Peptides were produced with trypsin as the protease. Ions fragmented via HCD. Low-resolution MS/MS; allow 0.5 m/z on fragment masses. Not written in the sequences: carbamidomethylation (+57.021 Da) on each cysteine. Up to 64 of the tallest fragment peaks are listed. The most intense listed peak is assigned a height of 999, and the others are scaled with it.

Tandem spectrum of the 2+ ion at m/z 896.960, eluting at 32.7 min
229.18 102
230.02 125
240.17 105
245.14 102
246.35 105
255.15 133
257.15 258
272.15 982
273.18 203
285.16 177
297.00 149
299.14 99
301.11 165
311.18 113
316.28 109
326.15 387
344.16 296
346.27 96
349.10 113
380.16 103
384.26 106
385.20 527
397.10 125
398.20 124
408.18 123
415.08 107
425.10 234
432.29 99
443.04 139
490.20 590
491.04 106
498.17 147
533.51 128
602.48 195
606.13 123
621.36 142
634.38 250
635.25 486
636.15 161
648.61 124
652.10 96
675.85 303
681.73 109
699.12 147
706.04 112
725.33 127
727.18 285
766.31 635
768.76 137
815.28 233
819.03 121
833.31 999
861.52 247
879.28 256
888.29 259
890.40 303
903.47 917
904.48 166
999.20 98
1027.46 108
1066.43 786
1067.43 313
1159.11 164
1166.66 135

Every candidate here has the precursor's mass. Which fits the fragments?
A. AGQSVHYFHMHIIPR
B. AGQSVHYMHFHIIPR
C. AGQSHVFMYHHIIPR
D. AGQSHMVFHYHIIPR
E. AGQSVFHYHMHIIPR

E
Matches among the b and y ions: 17 for A, 13 for B, 14 for C, 11 for D and 21 for E.

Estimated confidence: almost certain, 99%
Fragment ions: 229.18: a3+, 240.17: b3-NH3+, 255.15: y2-NH3+, 257.15: b3+, 272.15: y2+, 326.15: b4-H2O+, 344.16: b4+, 385.20: y3+, 425.10: b5-H2O+, 443.04: b5+, 498.17: y4+, 602.48: y9++, 635.25: y5+, 636.15: y5+ iso1, 675.85: y10++, 725.33: y11++, 727.18: b7+, 766.31: y6+, 833.31: y13++, 861.52: y14++, 890.40: b8+, 903.47: y7+, 904.48: y7+ iso1, 1027.46: b9+, 1066.43: y8+, 1067.43: y8+ iso1